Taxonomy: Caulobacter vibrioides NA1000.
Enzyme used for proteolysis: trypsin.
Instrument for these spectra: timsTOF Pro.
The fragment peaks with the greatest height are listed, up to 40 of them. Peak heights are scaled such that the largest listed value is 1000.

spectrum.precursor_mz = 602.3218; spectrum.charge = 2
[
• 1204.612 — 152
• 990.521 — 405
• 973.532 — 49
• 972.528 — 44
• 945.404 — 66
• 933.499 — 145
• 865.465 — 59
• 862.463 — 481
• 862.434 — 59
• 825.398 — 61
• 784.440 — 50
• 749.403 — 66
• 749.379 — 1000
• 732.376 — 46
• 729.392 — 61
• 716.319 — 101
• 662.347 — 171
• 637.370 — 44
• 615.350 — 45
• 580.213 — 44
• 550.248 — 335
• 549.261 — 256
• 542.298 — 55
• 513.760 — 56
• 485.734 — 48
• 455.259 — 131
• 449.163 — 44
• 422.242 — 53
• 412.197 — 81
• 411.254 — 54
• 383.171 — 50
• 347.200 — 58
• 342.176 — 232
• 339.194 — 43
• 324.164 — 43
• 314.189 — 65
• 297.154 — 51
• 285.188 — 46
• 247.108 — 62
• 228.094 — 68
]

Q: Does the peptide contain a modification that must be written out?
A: None to report.

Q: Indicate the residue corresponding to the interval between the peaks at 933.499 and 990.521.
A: They sit 57.022 apart, and that matches glycine (G) (residue mass 57.021).

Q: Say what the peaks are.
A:
m/z 347.200: y3 +TAR
m/z 549.261: y5 +SD
m/z 662.347: y6 +L
m/z 749.379: y7 +S
m/z 862.463: y8 +I
m/z 933.499: y9 +A
m/z 990.521: y10 +G
m/z 342.176: b5
m/z 455.259: b6 +I
m/z 542.298: b7 +S
m/z 324.164: b5-H2O
m/z 637.370: b8-H2O

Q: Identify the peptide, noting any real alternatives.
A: AAAGAISLSDTAR - very strong, 99%

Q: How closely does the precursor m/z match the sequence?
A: Taking 602.3200 as the calculated m/z, the error equals +2.9 ppm.

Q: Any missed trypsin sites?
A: No site was missed.